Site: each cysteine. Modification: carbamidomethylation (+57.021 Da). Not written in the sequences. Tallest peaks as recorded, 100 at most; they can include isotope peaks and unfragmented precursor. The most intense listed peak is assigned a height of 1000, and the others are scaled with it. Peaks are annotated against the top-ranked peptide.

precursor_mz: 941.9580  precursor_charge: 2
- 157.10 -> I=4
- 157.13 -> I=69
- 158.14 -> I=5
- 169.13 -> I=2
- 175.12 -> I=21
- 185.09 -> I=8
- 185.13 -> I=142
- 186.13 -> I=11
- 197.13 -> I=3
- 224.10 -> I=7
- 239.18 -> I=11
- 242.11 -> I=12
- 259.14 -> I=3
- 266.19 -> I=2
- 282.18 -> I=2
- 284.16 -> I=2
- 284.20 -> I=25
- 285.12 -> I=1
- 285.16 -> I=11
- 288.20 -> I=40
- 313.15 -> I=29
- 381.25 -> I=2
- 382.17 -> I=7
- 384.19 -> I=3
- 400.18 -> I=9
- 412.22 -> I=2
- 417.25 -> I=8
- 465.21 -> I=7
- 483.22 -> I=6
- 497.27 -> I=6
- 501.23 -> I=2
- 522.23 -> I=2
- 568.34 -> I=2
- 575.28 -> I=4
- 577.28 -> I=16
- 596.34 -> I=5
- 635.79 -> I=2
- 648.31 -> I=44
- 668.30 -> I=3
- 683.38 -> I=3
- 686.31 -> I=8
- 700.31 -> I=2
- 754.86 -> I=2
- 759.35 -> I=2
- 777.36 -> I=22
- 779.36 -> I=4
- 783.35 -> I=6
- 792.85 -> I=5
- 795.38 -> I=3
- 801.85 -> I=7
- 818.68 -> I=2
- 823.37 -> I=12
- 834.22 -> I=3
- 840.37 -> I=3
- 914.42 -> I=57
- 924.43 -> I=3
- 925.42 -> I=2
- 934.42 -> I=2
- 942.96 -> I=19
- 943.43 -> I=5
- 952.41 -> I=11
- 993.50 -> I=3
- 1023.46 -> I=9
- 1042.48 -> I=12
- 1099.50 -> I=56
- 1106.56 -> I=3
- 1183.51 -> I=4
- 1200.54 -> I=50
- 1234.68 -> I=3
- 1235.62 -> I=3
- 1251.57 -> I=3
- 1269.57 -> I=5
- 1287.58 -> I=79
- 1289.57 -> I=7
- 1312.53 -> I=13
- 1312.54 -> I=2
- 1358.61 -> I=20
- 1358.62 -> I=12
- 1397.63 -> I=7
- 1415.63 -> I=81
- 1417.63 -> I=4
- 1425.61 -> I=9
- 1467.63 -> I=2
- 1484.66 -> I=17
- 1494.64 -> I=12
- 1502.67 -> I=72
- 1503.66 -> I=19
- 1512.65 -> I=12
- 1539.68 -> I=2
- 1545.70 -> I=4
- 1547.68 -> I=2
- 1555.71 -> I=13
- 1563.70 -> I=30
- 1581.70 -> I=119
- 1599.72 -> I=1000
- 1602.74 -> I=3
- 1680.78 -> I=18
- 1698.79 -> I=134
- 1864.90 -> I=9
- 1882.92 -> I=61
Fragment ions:
175.12 → y1
288.20 → y2
417.25 → y3
577.28 → y4
648.31 → y5
777.36 → y6
914.42 → y7
1042.48 → y8
1099.50 → y9
1200.54 → y10
1287.58 → y11
1358.61 → y12
1415.63 → y13
1502.67 → y14
1599.72 → y15
1698.79 → y16
185.13 → b2
284.20 → b3
381.25 → b4
596.34 → b7
683.38 → b8
1106.56 → b12
1183.51 → y10-NH3
1269.57 → y11-H2O
1397.63 → y13-H2O
1484.66 → y14-H2O
1581.70 → y15-H2O
1680.78 → y16-H2O
266.19 → b3-H2O
157.13 → a2
568.34 → a7
1882.92 → p
157.10 → PS-CO internal
169.13 → VP-CO internal
185.09 → PS internal
197.13 → VP internal
224.10 → PSG-H2O internal
242.11 → PSG internal
284.16 → VPS internal
313.15 → PSGA internal
400.18 → PSGAS internal
501.23 → PSGAST internal
158.14 → a2+i
186.13 → b2+i
1503.66 → y14+i
Suggested sequence: AIVPSGASTGQHEACELR 99%
Modifications: only the fixed ones; Intensity explained: 88%; Cleavages seen: 16 of 17; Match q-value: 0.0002; Protein match: Enolase (SMACR_00379, A0A8S8ZQ61); Neutral mass: 1881.901 Da; Order not shown by the fragments: A1-I2

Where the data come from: The sample was obtained from Sordaria macrospora. Conditions of this sample: material: mycelium; medium: Sordaria Westergaard's medium with 50 nM biotin and 40 mg/L arginine; time: 4 days growth; treatment: biotin boost 10 µM, 30 min; extract: biotin affinity purification (Strep-Tactin). Protease for the digest: trypsin. Data were collected on Q Exactive HF. These are deconvoluted peaks, so an ion of higher charge, the precursor included, can appear at its 1+ m/z.